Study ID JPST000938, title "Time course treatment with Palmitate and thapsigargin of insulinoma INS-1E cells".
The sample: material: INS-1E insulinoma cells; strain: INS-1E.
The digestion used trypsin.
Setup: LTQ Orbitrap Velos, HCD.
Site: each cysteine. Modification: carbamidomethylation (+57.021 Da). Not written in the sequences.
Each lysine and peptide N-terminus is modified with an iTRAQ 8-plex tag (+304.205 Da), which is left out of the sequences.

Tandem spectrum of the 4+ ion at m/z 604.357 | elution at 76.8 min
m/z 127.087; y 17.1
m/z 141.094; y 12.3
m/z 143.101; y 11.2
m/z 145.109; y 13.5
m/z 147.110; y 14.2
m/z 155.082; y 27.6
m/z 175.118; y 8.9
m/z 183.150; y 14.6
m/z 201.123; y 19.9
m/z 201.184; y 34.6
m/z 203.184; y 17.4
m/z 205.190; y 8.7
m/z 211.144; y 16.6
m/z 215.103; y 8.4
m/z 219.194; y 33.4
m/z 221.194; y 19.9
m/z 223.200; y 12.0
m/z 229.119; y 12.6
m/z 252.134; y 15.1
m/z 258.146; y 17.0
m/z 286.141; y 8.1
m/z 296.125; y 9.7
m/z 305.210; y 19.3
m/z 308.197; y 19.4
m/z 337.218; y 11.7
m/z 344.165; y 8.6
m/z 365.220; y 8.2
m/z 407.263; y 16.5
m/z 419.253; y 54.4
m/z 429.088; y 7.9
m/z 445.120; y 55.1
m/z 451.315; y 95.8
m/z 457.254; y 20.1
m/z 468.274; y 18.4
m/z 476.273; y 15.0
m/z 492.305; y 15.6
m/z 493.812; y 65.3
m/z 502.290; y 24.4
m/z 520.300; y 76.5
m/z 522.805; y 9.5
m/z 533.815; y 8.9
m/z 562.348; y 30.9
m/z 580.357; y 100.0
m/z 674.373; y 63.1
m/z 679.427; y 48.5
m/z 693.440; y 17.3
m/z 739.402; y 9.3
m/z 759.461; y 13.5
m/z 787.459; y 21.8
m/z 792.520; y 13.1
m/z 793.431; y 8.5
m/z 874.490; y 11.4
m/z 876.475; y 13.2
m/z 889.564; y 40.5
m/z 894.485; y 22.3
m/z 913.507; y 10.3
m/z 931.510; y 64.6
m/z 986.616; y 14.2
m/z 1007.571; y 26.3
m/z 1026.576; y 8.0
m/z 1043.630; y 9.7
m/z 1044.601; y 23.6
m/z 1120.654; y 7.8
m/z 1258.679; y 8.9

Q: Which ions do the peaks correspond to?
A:
  127.087 int(PG-CO)
  155.082 int(PG)
  183.150 int(PL-CO)
  201.123 int(LS)
  211.144 int(PL)
  215.103 int(VD)
  229.119 int(DL)
  252.134 int(GPP)
  258.146 int(GLS)
  286.141 int(DLG)
  305.210 intact tag
  308.197 int(PPL)
  365.220 int(LGPP)
  407.263 int(PPLV)
  419.253 b1+
  451.315 y1+
  492.305 a2+
  493.812 y6++
  502.290 b2-H2O+
  520.300 b2+
  562.348 y2-H2O+
  580.357 y2+
  674.373 b4+
  679.427 y3+
  759.461 a5+
  787.459 b5+
  792.520 y4+
  874.490 b6+
  889.564 y5+
  913.507 b7-H2O+
  931.510 b7+
  986.616 y6+
  1026.576 b8-H2O+
  1043.630 y7+
  1044.601 b8+
  1258.679 b10+

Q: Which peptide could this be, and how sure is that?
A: NTPGLSGLVDLGPPLVEK, 0.99
Apparently also in the isolation window: YLPDTLLLEK/3 at m/z 605.03, with y3+ 693.440, b4+ 793.431, b5+ 894.485, b6+ 1007.571, b7+ 1120.654